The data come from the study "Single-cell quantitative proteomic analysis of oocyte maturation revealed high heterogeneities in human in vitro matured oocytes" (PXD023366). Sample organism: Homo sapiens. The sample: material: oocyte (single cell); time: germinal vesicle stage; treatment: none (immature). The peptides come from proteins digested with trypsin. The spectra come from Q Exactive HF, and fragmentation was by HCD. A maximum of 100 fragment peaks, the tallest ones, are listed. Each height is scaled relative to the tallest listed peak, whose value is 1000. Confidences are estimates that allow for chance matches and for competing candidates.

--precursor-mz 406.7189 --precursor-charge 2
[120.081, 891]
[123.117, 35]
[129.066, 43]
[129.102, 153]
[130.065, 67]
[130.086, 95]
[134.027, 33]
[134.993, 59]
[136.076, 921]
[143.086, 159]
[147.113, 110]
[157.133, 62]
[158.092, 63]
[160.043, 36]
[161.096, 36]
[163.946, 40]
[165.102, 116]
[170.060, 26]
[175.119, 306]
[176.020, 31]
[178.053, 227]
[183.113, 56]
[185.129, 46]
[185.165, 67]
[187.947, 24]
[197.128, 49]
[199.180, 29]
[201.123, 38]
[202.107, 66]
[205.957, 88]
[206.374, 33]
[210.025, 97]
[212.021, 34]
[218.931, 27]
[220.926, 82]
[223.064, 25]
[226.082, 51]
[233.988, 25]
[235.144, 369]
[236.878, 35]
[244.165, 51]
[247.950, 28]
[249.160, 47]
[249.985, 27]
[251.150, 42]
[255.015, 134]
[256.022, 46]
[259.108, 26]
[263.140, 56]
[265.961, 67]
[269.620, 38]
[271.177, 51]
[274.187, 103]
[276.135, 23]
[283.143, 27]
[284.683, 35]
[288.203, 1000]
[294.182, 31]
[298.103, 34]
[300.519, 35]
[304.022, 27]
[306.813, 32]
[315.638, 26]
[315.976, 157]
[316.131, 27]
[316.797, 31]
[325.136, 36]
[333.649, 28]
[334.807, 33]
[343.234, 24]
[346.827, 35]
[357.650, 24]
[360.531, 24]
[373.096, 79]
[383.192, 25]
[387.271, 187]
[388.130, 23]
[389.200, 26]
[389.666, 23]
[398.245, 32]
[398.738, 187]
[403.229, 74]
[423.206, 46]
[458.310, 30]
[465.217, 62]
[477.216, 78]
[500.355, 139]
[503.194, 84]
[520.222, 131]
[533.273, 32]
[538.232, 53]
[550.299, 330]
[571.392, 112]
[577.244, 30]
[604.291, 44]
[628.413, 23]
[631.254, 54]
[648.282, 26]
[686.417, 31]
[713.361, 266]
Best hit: (pyro)-QNEALVR (prob. 90%)
PTMs: cyclisation to pyroglutamate on the N-terminus
Molecular formula: C34H57N11O12
Theoretical neutral mass: 811.4188 Da
Precursor mass error: +5.4 ppm
Intensity explained: 8%
Bond coverage: 5 of 6
Residues the ladder does not order: Q1-N2
Peaks accounted for:
y1	175.119
y2	274.187
y3	387.271
y4	458.310
y5++	294.182
b2	226.082
y1-NH3	158.092